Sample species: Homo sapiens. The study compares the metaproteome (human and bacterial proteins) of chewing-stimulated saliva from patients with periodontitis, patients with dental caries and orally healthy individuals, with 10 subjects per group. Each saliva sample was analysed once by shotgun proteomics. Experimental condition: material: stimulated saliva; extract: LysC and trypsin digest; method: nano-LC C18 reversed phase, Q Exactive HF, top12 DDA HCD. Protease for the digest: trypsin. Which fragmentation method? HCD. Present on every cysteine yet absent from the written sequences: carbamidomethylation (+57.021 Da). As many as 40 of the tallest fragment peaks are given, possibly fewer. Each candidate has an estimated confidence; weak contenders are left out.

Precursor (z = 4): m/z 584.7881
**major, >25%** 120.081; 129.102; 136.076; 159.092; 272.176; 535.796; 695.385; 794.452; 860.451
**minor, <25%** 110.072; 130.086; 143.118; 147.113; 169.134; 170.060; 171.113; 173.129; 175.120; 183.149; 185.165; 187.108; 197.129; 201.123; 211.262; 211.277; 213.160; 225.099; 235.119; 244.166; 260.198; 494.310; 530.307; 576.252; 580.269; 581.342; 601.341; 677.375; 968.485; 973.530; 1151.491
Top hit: WIQEHPECAYNLVNSPHLK isolated at M+1
Chance of being right: 0.85
Alternative assignments: WIQEHPECAYN[+0.9840]LVNSPHLK (0.05)
Modifications: only the fixed ones
Theoretical neutral mass: 2334.1215 Da
Matched intensity: 56%
From protein: Glycogen debranching enzyme (AGL, P35573)
Residues: 227-245
Stretches of unproven order: W1-A9, Y10-L12, P16-H17
What each peak is (first sequence): imm(Y) 136.076, y6 695.385, imm(W) 159.092, a2 272.176, y7 794.452, y1-H2O 129.102, y4 494.310, y1 147.113, int(HP) 235.119, imm(H) 110.072, int(LV-CO) 185.165, b9 1151.491, b9²⁺ 576.252, int(LV) 213.160, y6-H2O 677.375, y1-NH3 130.086, y2 260.198, y5 581.342